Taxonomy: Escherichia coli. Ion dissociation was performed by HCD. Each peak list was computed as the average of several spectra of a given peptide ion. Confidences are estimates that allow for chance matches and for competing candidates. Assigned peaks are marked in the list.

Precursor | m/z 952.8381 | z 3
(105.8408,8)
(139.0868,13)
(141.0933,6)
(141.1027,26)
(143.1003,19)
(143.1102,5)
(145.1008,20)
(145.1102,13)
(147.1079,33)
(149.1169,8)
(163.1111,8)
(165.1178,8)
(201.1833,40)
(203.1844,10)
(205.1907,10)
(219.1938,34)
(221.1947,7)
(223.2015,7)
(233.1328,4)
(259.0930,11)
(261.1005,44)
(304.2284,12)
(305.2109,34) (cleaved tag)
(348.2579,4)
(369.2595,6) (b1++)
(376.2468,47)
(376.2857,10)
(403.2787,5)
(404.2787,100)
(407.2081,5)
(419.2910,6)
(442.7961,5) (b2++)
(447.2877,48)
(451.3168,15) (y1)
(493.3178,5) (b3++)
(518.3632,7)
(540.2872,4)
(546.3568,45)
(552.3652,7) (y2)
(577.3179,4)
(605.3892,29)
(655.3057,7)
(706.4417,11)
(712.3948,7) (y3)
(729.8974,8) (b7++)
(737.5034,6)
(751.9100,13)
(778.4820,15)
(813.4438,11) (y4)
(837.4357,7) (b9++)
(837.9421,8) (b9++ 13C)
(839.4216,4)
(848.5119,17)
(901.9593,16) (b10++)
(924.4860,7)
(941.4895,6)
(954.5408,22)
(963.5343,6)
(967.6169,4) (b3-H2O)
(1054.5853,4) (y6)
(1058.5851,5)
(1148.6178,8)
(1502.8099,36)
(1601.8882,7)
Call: [iTRAQ8plex]-K[iTRAQ8plex]FTPTC[Carbamidomethyl]DTNEIQTC[Carbamidomethyl]TK[iTRAQ8plex] 90%
Mods: an iTRAQ 8-plex tag on the N-terminus, an iTRAQ 8-plex tag on K1, carbamidomethylation on C6, carbamidomethylation on C14 and an iTRAQ 8-plex tag on K16
Calculated monoisotopic mass: 2855.4925 Da
Intensity explained: 14%
Backbone bonds with an ion: 10 of 15
From protein: Phosphoethanolamine transferase EptA (eptA, P30845)
Residues: 399-414
Order not shown by the fragments: P4-D7, T8-N9, I11-Q12